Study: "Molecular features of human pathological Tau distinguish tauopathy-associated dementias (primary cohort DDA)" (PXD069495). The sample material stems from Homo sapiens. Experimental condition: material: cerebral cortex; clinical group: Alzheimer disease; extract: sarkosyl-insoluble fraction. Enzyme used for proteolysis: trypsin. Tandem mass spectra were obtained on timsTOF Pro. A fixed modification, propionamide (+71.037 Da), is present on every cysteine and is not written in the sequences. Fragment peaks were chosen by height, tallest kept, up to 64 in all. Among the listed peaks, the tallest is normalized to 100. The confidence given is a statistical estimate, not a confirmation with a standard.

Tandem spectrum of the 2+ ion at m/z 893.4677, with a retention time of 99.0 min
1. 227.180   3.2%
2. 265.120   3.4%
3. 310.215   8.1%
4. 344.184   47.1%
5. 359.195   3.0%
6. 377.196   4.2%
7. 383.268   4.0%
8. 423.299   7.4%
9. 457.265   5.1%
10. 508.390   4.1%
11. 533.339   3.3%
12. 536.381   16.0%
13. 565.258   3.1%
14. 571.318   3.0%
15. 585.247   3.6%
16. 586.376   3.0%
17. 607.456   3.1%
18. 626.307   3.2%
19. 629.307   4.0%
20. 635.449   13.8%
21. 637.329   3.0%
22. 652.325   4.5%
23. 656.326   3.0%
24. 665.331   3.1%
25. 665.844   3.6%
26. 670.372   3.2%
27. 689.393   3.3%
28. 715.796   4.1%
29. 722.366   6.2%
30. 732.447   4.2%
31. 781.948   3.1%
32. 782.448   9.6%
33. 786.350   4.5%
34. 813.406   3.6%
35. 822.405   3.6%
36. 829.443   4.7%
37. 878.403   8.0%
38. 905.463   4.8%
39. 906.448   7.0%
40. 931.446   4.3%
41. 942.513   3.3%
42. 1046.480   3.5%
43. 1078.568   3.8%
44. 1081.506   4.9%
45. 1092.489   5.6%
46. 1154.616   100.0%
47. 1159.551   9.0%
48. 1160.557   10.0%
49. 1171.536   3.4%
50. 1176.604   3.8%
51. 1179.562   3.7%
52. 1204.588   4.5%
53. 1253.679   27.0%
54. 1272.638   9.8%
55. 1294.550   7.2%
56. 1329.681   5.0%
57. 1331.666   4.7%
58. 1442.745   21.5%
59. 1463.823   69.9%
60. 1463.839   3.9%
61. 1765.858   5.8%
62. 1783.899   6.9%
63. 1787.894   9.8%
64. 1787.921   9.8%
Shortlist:
* RLWDVSCDLLGLPID: 99%
Elemental formula: C80H128N20O24S | Calculated monoisotopic mass: 1784.9131 Da | Backbone bonds with an ion: 7 of 14 | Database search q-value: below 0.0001 | Protein: Retinol dehydrogenase 11 (RDH11, Q8TC12) | Neutral mass: 1784.921 Da
Peak labels: y3 344.184, y4 457.265, b11-H2O^2+ 656.326, b11^2+ 665.331, b5 670.372, b7 931.446, b8 1046.480, b9 1159.551, b9 M+1 1160.557, b10 1272.638, b11 1329.681, b12 1442.745